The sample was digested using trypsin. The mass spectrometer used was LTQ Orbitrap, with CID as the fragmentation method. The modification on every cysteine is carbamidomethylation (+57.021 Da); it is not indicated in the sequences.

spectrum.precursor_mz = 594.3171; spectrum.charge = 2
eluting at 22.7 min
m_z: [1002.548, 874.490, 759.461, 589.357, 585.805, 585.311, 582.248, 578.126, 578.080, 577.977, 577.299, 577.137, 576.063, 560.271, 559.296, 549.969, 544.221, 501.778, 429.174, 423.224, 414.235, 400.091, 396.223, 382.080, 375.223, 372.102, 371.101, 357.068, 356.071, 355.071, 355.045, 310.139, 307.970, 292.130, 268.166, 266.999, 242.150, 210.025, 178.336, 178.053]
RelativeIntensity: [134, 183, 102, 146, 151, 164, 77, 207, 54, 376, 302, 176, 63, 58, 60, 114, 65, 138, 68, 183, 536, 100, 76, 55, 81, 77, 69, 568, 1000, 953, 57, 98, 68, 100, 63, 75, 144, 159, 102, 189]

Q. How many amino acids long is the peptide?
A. Residues: 11.

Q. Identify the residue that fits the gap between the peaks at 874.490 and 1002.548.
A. Gap of 128.058 observed, consistent with residue mass 128.059 for glutamine (Q).

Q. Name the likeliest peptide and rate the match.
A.
- ANQDGITLVEK | secure

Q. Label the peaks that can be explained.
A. 375.223 is y3; 429.174 is b4; 501.778 is y9²⁺; 582.248 is b6-NH3; 585.311 is p-H2O²⁺; 585.805 is p-NH3²⁺; 589.357 is y5; 759.461 is y7; 874.490 is y8; 1002.548 is y9

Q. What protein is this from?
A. Acyl-CoA dehydrogenase (BN1321_50038, A0A0U1MXE0), residues 164 to 174 (other genes whose proteins hold it: 24).